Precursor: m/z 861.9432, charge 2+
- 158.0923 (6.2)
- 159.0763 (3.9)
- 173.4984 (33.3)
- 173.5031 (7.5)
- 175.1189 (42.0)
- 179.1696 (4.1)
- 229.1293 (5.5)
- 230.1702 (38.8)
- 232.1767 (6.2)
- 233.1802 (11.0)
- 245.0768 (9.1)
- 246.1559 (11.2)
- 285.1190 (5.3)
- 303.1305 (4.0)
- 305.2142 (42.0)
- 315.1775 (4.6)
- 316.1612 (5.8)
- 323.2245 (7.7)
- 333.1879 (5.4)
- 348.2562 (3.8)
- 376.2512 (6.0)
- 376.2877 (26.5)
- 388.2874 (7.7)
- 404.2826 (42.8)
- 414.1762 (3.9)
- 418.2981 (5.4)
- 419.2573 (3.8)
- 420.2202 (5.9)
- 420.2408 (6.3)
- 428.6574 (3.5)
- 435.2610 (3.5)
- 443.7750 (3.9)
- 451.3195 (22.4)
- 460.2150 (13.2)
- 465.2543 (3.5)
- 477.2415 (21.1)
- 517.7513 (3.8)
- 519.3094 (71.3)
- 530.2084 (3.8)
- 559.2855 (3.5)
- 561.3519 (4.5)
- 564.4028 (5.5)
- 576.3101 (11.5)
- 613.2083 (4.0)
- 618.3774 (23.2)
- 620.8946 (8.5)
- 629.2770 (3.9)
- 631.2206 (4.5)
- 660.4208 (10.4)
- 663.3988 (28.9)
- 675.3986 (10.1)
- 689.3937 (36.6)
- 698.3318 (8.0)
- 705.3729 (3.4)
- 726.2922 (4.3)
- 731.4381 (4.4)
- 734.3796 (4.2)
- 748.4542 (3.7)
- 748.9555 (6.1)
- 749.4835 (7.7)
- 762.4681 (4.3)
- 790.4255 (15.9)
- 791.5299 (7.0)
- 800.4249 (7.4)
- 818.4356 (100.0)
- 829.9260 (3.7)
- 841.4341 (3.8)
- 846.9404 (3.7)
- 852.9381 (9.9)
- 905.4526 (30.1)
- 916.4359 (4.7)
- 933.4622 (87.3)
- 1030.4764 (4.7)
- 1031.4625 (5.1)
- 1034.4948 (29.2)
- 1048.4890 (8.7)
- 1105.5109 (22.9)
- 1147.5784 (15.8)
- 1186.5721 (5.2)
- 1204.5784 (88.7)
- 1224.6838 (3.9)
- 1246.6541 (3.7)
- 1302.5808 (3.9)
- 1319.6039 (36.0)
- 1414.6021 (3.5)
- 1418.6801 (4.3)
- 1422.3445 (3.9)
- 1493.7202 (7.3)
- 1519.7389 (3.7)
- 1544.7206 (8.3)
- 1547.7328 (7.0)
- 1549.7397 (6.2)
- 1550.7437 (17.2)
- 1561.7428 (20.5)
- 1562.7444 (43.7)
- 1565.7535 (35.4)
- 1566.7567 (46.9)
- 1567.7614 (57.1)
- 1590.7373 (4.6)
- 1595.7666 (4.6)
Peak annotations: 175.1189: y1 +R, 246.1559: y2 +A, 333.1879: y3 +S, 420.2202: y4 +S, 477.2415: y5 +G, 576.3101: y6 +V, 689.3937: y7 +L, 818.4356: y8 +E, 933.4622: y9 +D, 1048.4890: y10 +D, 1105.5109: y11 +G, 1204.5784: y12 +V, 1319.6039: y13 +D, 404.2826: b1 +(tmtpro)-V, 519.3094: b2 +D, 618.3774: b3 +V, 675.3986: b4 +G, 790.4255: b5 +D, 905.4526: b6 +D, 1034.4948: b7 +E, 1147.5784: b8 +L, 1246.6541: b9 +V, 158.0923: y1-NH3, 229.1293: y2-NH3, 315.1775: y3-H2O, 316.1612: y3-NH3, 460.2150: y5-NH3, 559.2855: y6-NH3, 800.4249: y8-H2O, 916.4359: y9-NH3, 1030.4764: y10-H2O, 1031.4625: y10-NH3, 1186.5721: y12-H2O, 1302.5808: y13-NH3, 376.2877: a1, 852.9381: precursor-H2O^2, 159.0763: internal SA, 245.0768: internal DE, 303.1305: internal GSSA, 305.2142: whole tag
ID: (tmtpro)-VDVGDDELVGSSAR
Probability: 0.99
Competing matches: n/a
Formula: C65[13C]7H120N18[15N]2O28; Error: -2.2 ppm; Bond coverage: 13 of 13; Neutral mass: 1721.872 Da; Stretches of unproven order: none

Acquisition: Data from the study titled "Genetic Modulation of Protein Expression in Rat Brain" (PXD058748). The sample analysed here came from Rattus norvegicus. Sample details: material: whole brain. Digestion: trypsin. Fragment spectra were generated by HCD and measured on Orbitrap Fusion.